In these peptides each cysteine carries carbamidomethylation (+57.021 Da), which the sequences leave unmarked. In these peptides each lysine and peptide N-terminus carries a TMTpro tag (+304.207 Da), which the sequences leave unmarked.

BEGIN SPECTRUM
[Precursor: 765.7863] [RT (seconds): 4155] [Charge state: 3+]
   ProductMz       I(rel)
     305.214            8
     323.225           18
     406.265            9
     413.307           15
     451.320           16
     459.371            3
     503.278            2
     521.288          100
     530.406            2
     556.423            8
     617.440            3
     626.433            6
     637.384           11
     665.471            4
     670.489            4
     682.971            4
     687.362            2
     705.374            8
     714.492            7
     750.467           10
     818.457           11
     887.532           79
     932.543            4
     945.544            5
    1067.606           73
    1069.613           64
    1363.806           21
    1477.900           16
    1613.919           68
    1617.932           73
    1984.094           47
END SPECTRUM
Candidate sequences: {"TDPSILGGMIVRIGEK with an M+1 precursor": 0.99}
PTMs: only the fixed ones; Molecular formula: C89[13C]14H178N22[15N]4O29S; Explained intensity: 40%; Protein's organism: Homo sapiens; Residues the ladder does not order: P3-S4, G7-R12, G14-E15
Interpreted peaks: 305.214 intact tag, 406.265 b1, 451.320 y1, 503.278 b2-H2O, 521.288 b2, 637.384 y3, 687.362 b4-H2O, 705.374 b4, 750.467 y4, 818.457 b5, 887.532 y14 2+, 1363.806 y10

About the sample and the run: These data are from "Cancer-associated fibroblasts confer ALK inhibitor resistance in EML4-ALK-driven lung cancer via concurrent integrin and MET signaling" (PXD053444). The analysed material came from Homo sapiens. Experimental condition: run type: fraction series; extract: whole proteome (no phospho-enrichment); tmt channels: vehicle (DMSO) or ALK inhibitor (AL1), monoculture or coculture with fibroblasts, 4 replicates each; fraction: 24. For digestion, trypsin was used. Note that the instrument was Q Exactive.